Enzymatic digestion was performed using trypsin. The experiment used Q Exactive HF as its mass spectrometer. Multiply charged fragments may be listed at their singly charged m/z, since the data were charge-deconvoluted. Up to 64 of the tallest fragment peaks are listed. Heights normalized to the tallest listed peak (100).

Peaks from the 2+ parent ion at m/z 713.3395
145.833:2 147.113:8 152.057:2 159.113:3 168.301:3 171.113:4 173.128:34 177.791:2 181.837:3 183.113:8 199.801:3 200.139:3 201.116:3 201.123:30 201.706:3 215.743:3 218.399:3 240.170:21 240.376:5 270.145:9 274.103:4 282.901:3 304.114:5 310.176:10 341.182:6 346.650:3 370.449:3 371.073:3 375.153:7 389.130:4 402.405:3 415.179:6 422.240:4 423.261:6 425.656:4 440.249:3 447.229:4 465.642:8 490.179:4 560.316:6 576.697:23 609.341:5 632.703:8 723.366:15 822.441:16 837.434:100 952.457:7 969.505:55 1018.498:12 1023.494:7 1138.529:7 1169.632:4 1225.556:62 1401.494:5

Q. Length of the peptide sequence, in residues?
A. The peptide has 12 residues.

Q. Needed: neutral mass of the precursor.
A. Take the m/z, subtract 1.00728, multiply what remains by 2, and you get 1424.664 Da.

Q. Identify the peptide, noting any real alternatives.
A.
1) VTSDADPMWYLK 0.98

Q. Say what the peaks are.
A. 147.113 = y1; 173.128 = a2; 183.113 = b2-H2O; 201.123 = b2; 270.145 = b3-H2O; 274.103 = internal SDA; 304.114 = internal TSD; 375.153 = internal TSDA; 389.130 = internal SDAD; 415.179 = internal PMW; 423.261 = y3; 609.341 = y4; 837.434 = y6; 952.457 = y7; 1023.494 = y8; 1138.529 = y9; 1225.556 = y10

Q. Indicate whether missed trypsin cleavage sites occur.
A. No site was missed.